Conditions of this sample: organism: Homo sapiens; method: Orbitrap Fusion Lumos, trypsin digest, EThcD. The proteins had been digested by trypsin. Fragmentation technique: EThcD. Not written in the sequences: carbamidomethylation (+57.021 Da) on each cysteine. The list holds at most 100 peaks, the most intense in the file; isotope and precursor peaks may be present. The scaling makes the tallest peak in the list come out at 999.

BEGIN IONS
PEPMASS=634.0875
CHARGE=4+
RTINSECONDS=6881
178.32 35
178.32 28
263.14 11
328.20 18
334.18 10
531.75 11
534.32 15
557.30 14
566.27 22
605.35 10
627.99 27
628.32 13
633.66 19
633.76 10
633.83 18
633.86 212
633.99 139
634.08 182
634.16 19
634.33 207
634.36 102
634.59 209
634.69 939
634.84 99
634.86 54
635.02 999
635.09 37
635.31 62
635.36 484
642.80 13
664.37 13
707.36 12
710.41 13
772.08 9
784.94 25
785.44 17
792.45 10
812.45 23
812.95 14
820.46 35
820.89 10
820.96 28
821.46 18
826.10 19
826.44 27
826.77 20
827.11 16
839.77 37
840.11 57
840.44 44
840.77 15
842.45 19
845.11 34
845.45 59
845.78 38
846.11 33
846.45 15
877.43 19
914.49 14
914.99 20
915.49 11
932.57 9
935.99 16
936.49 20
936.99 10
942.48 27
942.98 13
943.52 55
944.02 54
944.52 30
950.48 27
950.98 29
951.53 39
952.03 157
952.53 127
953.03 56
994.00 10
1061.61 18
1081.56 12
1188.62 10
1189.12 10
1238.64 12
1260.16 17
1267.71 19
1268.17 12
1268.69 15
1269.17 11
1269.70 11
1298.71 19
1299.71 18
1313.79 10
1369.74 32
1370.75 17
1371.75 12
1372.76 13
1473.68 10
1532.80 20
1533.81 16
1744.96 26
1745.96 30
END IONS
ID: FGLTLDRPVLALCPGAEFGESKR (probable)
Molecular formula: C113H181N31O33S
Calculated mass: 2532.3159 Da
Intensity explained: 18%
Cleavages seen: 5 of 22
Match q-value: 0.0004
Neutral mass: 2532.321 Da
Stretches of unproven order: F1-D6, P8-L12, C13-E17, F18-K22
Ion assignments: p^4 at 634.08; p^4+i at 634.33; p^4+2i at 634.59; p^4+3i at 634.84; c6 at 664.37; z6 at 707.36; c7 at 820.46; c7+i at 821.46; p^3 at 845.11; p^3+i at 845.45; p^3+2i at 845.78; p^3+3i at 846.11; c17^2 at 914.49; c17^2+i at 914.99; c17^2+2i at 915.49; z17^2 at 935.99; z17^2+i at 936.49; z17^2+2i at 936.99; c22^2 at 1188.62; c22^2+i at 1189.12; c12 at 1313.79